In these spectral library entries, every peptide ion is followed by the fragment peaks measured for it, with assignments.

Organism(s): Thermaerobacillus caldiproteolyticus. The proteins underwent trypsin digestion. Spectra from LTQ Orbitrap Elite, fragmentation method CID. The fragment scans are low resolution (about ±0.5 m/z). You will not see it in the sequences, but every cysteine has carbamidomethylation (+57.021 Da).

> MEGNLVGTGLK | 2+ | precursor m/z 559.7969
188.05 5
233.04 14 a2
261.03 22 b2
317.21 5 y3
351.16 5
397.22 15
399.15 5
400.22 4
415.15 4 b4-NH3
418.23 7 y4
432.12 6 b4
443.87 4
452.25 7
473.83 6
475.25 58 y5
476.29 16 y5 iso1
481.90 20
489.20 5
494.66 6
495.37 4
496.33 4
500.27 7
502.89 9
509.72 7
512.29 7
513.33 8
516.31 4
517.24 46
518.25 13
527.33 5 b5-H2O
528.26 13 b5-NH3
529.40 7
531.27 10
535.76 6
538.05 19
541.46 14
542.49 29
545.26 12 b5
550.04 14
550.98 70 precursor-H2O++
551.98 6
574.36 49 y6
575.37 12 y6 iso1
584.32 9
588.27 21
589.36 6
602.29 31
603.29 8
611.45 6
627.28 12 b6-NH3
644.31 12 b6
645.54 4
682.40 5
687.47 13 y7
701.38 6 b7
783.46 6 y8-H2O
784.45 5
801.53 8 y8
841.50 5
858.51 100 y9
859.51 43 y9 iso1
903.48 5
987.59 16 y10
988.62 12 y10 iso1
ID confidence: almost certain